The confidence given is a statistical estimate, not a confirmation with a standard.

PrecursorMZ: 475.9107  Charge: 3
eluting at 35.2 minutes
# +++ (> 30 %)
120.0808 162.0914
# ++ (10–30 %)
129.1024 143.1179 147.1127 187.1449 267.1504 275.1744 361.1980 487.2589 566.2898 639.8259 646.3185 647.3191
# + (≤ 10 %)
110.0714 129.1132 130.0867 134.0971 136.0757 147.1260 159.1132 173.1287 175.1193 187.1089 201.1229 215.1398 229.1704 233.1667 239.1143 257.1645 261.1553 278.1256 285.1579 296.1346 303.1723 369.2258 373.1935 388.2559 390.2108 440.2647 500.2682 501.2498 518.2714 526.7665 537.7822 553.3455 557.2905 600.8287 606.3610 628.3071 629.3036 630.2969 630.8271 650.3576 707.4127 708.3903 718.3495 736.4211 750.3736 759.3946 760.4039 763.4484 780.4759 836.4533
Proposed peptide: FFGTHETAFLGAK, probability 99%
Modifications: none
Formula: C68H96N16O18
Theoretical neutral mass: 1424.7089 Da
Precursor mass error: +1.0 ppm
Bonds covered: 10 of 12
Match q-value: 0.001
Ion assignments: 110.0714 is imm(H), 120.0808 is imm(F), 129.1024 is y1-H2O, 130.0867 is y1-NH3, 147.1127 is y1, 201.1229 is y2-NH3, 239.1143 is int(TH), 267.1504 is a2, 275.1744 is y3, 278.1256 is int(GTH-H2O), 296.1346 is int(GTH), 388.2559 is y4, 487.2589 is y9++, 537.7822 is y10++, 557.2905 is y11-H2O++, 566.2898 is y11++, 606.3610 is y6, 630.8271 is y12-H2O++, 639.8259 is y12++, 707.4127 is y7, 836.4533 is y8

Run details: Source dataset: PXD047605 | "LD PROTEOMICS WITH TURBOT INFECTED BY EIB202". The specimen is from Scophthalmus maximus. Sample details: material: liver lipid droplets; time: 48 hours post-injection; treatment: PBS injection (control). Proteins were digested with trypsin. Instrument used: Q Exactive HF. Fragmentation used: HCD.